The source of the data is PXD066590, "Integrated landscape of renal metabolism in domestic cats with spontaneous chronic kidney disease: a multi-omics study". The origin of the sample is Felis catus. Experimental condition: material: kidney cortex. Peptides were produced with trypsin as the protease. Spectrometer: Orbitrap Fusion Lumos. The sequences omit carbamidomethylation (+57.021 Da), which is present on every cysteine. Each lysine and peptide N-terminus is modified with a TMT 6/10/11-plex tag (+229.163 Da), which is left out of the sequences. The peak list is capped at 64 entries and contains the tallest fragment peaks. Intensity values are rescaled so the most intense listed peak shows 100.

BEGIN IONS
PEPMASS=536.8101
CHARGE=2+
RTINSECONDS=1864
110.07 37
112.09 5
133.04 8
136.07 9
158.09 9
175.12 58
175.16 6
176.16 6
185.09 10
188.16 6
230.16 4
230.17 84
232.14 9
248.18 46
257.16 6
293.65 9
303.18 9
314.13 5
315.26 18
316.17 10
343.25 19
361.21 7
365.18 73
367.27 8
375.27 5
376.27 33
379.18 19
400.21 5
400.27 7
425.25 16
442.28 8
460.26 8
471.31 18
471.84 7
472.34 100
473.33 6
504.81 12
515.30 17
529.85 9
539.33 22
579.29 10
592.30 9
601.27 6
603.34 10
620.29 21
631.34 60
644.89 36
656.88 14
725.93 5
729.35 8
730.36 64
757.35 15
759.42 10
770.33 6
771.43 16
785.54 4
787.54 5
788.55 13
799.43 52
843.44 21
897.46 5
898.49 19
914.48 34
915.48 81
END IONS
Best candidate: IGACPAVR
Est. probability: 98%
Lower-ranked matches: none
Mods: only the fixed ones; Elemental formula: C43[13C]4H82N13[15N]O12S; Calculated mass: 1071.6062 Da; Precursor mass error: -0.5 ppm; Backbone bonds with an ion: 6 of 7; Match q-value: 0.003; Protein match: Prosaposin (PSAP, A0ABI7YHN0); Residues: 526-533; Species: Felis catus
Ions assigned: [(112.09, "immonium R-NH3"), (133.04, "immonium C(cam)"), (158.09, "y1-NH3+"), (175.12, "y1+"), (230.17, "intact tag"), (257.16, "y2-NH3+"), (315.26, "a1+"), (343.25, "b1+"), (400.27, "b2+"), (425.25, "y4-NH3+"), (442.28, "y4+"), (471.31, "b3+"), (603.34, "a4+"), (631.34, "b4+"), (730.36, "y7+"), (771.43, "a6+"), (799.43, "b6+"), (898.49, "b7+")]